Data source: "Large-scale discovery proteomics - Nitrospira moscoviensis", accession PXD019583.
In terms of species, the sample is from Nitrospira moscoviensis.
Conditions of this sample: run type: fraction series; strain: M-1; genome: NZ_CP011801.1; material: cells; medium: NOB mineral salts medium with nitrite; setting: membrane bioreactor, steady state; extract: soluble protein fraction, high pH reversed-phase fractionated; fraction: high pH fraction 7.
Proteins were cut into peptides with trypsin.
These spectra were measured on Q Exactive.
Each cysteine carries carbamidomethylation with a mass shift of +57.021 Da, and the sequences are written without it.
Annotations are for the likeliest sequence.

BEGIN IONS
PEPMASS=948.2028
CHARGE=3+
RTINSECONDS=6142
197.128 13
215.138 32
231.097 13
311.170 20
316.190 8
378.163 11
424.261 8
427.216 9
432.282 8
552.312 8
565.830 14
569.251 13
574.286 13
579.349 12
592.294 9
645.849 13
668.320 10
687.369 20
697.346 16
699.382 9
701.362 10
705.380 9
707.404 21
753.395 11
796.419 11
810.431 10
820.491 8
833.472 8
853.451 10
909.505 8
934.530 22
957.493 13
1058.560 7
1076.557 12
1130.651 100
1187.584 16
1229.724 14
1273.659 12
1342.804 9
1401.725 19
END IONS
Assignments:
- 197.128: b2-18
- 215.138: b2
- 231.097: internal-TE
- 311.170: internal-PVN
- 316.190: b3
- 378.163: internal-TEF
- 427.216: b4-18
- 432.282: y4
- 552.312: internal-PVNLGA
- 565.830: y11^2+
- 569.251: internal-PIDDQ
- 574.286: b5-18
- 579.349: y5
- 592.294: b5
- 668.320: internal-PIDDQV
- 687.369: b6-18
- 701.362: b12^2+
- 705.380: b6
- 707.404: y7
- 820.491: y8
- 833.472: b7
- 934.530: y9
- 1130.651: y11
- 1229.724: y12
- 1273.659: b11
- 1342.804: y13
- 1401.725: b12
ID: TITEFLKPIDDQVLVPVNLGAFATIK, almost certain, 99%
Modified residues: none
Monoisotopic mass: 2841.5892 Da
Backbone bonds with an ion: 15 of 25
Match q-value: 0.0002
From protein: Uncharacterized protein (NITMOv2_4428, A0A0K2GIL4)
Location: 259-284
Species: Nitrospira moscoviensis
Measured neutral mass: 2841.587 Da